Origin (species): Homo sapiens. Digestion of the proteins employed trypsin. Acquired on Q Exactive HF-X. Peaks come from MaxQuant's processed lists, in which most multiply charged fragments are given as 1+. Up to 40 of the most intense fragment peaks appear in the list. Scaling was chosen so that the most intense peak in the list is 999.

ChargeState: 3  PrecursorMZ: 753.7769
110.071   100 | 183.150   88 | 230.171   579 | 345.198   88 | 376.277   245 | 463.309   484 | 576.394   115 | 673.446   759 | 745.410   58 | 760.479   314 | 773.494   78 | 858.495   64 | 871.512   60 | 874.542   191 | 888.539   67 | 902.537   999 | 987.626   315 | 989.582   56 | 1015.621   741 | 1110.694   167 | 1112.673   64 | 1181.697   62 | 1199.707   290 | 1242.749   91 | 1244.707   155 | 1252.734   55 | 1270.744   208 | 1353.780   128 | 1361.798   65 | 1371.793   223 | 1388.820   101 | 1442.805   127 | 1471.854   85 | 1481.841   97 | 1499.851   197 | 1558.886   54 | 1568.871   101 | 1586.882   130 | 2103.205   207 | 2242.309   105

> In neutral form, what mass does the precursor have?
2258.309 Da. Working: subtract the proton mass 1.00728 from the m/z, then multiply by 3.

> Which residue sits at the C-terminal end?
K (lysine).

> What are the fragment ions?
230.171 cleaved tag
345.198 b1
376.277 y1
463.309 y2
576.394 y3
673.446 y4
760.479 y5
773.494 b3
871.512 y6-NH3
874.542 a4
888.539 y6
902.537 b4
987.626 a5
989.582 y7
1015.621 b5
1112.673 b6
1181.697 b7-H2O
1199.707 b7
1242.749 a8
1244.707 y10
1252.734 b8-H2O
1270.744 b8
1353.780 b9-H2O
1371.793 b9
1471.854 a10
1481.841 b10-H2O
1499.851 b10
1558.886 a11
1568.871 b11-H2O
1586.882 b11

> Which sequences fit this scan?
[+229.1629]-DAK[+229.1629]EIPSATQSPISK[+229.1629], confident

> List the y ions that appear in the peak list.
y1, y2, y3, y4, y5, y6, y7 and y10.

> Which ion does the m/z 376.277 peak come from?
Peak m/z 376.277 -> y1: the last residue (K), charge 1+.